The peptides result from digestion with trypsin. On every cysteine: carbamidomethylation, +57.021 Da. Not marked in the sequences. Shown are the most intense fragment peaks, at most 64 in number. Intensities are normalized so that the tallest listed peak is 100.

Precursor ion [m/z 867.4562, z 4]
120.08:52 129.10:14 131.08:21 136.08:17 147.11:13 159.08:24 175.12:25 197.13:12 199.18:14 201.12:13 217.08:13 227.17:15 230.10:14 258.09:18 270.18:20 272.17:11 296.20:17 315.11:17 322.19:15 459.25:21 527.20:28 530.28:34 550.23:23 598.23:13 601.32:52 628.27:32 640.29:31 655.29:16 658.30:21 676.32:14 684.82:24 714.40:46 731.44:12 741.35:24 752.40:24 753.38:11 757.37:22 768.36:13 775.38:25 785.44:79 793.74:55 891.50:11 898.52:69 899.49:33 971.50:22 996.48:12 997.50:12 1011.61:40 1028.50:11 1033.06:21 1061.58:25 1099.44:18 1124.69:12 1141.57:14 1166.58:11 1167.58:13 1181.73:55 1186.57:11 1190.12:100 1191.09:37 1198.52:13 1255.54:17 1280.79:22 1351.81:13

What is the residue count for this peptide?
Peptide length = 34 residues.

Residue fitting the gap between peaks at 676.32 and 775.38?
The step is 99.06; valine (V) has residue mass 99.07 and matches it.

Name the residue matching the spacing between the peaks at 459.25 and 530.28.
The gap comes to 71.03. The residue that fits is alanine (A), residue mass 71.04.

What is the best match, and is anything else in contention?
{"SASTESLVLTVPCGPDATNSQAVGLLLALAAHFR": 0.99}

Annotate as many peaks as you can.
175.12 y1; 322.19 y2; 459.25 y3; 530.28 y4; 601.32 y5; 714.40 y6; 785.44 y7; 898.52 y8; 1011.61 y9; 1124.69 y10; 1181.73 y11; 1280.79 y12; 1351.81 y13; 891.50 y17²⁺; 1033.06 y20²⁺; 1061.58 y21²⁺; 1141.57 y22²⁺; 1190.12 y23²⁺; 793.74 y23³⁺; 159.08 b2; 676.32 b7; 775.38 b8; 658.30 b7-H2O; 757.37 b8-H2O; 971.50 b10-H2O; 131.08 a2; 197.13 internal VP; 199.18 internal LL-CO; 201.12 internal SL; 217.08 internal ES; 227.17 internal LL; 230.10 internal PC-CO; 258.09 internal PC; 270.18 internal VGL; 315.11 internal PCG; 527.20 internal PCGPD; 598.23 internal PCGPDA; 120.08 imm(F)

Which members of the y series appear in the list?
y1, y2, y3, y4, y5, y6, y7, y8, y9, y10, y11, y12, y13, y17, y20, y21, y22 and y23.

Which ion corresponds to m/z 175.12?
m/z 175.12 corresponds to y1, i.e. the last residue (R), charge 1+.

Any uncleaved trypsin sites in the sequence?
None were missed.